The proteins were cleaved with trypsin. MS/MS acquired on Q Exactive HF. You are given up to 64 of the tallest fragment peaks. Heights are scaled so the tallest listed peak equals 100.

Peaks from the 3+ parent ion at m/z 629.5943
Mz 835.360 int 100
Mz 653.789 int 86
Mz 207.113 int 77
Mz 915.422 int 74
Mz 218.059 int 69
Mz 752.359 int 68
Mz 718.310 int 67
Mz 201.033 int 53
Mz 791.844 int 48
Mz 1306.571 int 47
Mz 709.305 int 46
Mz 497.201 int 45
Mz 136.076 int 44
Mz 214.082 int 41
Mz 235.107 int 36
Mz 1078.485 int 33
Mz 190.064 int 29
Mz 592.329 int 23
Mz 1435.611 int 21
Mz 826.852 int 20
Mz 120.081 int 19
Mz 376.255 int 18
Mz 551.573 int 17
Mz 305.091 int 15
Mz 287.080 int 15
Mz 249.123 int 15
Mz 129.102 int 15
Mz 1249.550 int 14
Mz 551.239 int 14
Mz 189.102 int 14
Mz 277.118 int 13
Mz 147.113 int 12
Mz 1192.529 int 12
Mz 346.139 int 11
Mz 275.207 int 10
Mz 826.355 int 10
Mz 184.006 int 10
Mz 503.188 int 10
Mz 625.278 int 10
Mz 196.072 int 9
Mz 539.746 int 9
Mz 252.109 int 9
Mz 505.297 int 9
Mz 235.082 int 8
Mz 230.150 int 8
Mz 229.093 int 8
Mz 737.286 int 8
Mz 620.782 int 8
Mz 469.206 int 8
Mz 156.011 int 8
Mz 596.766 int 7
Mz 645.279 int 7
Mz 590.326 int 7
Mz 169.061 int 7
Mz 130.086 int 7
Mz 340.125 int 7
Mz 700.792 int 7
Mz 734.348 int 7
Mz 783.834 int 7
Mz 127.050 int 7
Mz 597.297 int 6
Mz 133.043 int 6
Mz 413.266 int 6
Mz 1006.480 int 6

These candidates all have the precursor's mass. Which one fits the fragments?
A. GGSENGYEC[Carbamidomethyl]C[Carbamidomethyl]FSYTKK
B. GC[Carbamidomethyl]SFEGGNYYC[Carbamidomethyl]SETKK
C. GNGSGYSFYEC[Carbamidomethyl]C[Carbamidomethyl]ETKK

Answer: B

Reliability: high
What each peak is: 120.081 immonium F, 129.102 y1-H2O, 130.086 y1-NH3, 133.043 immonium C(cam), 136.076 immonium Y, 147.113 y1, 190.064 a2, 207.113 int. SF-CO, 218.059 b2, 229.093 int. GGN, 230.150 int. TK, 235.107 int. SF, 249.123 int. FE-CO, 275.207 y2, 277.118 int. FE, 287.080 b3-H2O, 305.091 b3, 376.255 y3, 505.297 y4, 539.746 y8^2, 592.329 y5, 596.766 y9^2, 625.278 y10^2, 645.279 y11-NH3^2, 653.789 y11^2, 709.305 y12-H2O^2, 718.310 y12^2, 734.348 y6-H2O, 752.359 y6, 791.844 y13^2, 826.355 y14-H2O^2, 826.852 y14-NH3^2, 835.360 y14^2, 915.422 y7, 1078.485 y8, 1192.529 y9, 1249.550 y10, 1306.571 y11, 1435.611 y12